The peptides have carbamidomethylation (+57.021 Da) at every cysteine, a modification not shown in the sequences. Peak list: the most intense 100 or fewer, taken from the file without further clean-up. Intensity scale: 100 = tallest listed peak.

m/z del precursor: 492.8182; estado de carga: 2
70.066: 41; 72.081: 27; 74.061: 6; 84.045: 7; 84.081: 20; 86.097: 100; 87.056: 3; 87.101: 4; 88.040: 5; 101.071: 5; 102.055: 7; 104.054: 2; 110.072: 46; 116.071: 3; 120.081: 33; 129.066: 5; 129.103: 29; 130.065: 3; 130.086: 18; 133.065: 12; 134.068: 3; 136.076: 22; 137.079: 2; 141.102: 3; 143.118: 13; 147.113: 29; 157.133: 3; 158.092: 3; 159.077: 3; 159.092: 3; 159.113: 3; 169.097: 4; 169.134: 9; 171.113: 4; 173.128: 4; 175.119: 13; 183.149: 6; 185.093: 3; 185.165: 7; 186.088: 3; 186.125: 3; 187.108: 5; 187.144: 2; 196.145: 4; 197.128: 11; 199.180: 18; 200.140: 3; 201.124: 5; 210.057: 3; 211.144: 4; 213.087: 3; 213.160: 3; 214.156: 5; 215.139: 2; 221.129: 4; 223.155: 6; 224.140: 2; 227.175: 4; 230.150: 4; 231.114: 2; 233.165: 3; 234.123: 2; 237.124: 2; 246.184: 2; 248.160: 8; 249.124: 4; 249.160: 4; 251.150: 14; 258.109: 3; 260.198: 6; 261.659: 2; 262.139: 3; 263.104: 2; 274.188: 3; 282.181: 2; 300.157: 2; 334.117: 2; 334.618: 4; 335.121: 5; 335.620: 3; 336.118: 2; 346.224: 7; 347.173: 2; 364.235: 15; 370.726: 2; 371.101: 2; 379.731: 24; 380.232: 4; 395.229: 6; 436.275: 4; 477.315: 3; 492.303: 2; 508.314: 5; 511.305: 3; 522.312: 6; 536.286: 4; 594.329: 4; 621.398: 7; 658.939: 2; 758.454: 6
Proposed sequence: LLHLLFTK (99%)
Mods: none
Formula: C49H81N11O10
Monoisotopic mass: 983.6168 Da
Share of listed intensity explained: 55%
Cleavages seen: 7 of 7
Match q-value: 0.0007
From protein: Paralyzed arrest at two-fold protein 6 (pat-6, O16785)
Taxon: Caenorhabditis elegans
What each peak is:
* 147.113 = y1 +K
* 248.160 = y2 +T
* 395.229 = y3 +F
* 508.314 = y4 +L
* 621.398 = y5 +L
* 758.454 = y6 +H
* 379.731 = y6^2
* 436.275 = y7^2 +L
* 227.175 = b2 +LL
* 364.235 = b3 +H
* 477.315 = b4 +L
* 129.103 = y1-H2O
* 130.086 = y1-NH3
* 230.150 = y2-H2O
* 370.726 = y6-H2O^2
* 346.224 = b3-H2O
* 199.180 = a2
* 221.129 = internal-FT-CO
* 223.155 = internal-LH-CO
* 231.114 = internal-FT-H2O
* 249.124 = internal-FT
* 251.150 = internal-LH
* 511.305 = internal-HLLF
* 74.061 = immonium T
* 84.081 = immonium K-NH3
* 86.097 = immonium L/I
* 110.072 = immonium H
* 120.081 = immonium F
* 87.101 = immonium L/I M+1
* 380.232 = y6^2 M+1

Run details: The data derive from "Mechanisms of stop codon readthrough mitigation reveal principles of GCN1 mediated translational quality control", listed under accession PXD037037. Species in the dataset: Caenorhabditis elegans and Homo sapiens. The peptides come from proteins digested with trypsin. Instrument used: Q Exactive HF. Fragmentation used: HCD.